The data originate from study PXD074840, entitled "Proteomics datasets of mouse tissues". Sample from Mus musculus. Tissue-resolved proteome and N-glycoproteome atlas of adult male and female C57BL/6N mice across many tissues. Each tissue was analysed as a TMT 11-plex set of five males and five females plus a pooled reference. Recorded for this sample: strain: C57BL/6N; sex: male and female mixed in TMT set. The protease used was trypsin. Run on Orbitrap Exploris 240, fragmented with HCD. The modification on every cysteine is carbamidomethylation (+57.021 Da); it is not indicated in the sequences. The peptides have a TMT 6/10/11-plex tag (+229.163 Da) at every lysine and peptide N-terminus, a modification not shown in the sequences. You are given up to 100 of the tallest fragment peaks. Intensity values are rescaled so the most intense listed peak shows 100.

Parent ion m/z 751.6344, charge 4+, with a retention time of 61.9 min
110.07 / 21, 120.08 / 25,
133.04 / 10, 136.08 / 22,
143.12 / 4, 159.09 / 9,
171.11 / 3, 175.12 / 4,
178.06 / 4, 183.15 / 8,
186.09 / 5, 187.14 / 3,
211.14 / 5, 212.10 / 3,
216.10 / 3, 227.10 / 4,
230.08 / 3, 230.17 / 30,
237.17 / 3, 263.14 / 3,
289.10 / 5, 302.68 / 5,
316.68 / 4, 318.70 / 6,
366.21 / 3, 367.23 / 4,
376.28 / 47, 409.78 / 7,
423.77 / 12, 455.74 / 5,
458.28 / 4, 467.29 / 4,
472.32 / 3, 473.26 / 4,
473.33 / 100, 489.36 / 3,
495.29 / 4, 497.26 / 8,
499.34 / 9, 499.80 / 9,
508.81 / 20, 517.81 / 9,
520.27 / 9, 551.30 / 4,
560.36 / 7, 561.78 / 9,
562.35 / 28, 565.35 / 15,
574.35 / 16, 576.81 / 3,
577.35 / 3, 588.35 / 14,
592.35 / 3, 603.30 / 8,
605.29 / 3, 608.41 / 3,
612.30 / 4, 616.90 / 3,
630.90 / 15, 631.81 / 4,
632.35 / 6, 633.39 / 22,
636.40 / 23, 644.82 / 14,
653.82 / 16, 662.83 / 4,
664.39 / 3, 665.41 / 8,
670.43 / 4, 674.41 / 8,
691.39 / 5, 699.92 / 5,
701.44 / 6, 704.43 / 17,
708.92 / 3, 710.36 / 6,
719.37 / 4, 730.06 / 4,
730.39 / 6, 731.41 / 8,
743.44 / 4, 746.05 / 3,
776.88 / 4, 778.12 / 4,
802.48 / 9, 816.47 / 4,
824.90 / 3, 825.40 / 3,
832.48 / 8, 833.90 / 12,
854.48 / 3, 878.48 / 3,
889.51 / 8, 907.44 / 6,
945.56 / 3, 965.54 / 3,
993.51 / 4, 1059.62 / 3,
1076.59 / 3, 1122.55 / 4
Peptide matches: {"HQHVFDETTLN[Deamidated]NFMGLGQAAWK": "85%", "HQHVFDETTLNN[Deamidated]FMGLGQAAWK": "10%"}
Localization is not certain.
PTMs: deamidation on N11
Precursor mass error: -1.0 ppm
Matched intensity: 41%
Cleavages seen: 20 of 21
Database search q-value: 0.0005
Residues the ladder does not order: G15-L16
Peaks accounted for (top candidate): 376.28 y1+ +K; 562.35 y2+ +W; 633.39 y3+ +A; 704.43 y4+ +A; 832.48 y5+ +Q; 889.51 y6+ +G; 1059.62 y8+ +GL; 367.23 b1+ +H; 495.29 b2+ +Q; 632.35 b3+ +H; 316.68 b3++; 731.41 b4+ +V; 366.21 b4++; 878.48 b5+ +F; 993.51 b6+ +D; 497.26 b6++; 1122.55 b7+ +E; 561.78 b7++; 612.30 b8++ +T; 662.83 b9++ +T; 719.37 b10++ +L; 776.88 b11++ +N[Deamidated]; 833.90 b12++ +N; 907.44 b13++ +F; 605.29 b13+++; 603.30 b8-H2O++; 653.82 b9-H2O++; 710.36 b10-H2O++; 824.90 b12-H2O++; 825.40 b12-NH3++; 467.29 a2+; 110.07 immonium H; 120.08 immonium F; 159.09 immonium W; 230.17 tag ion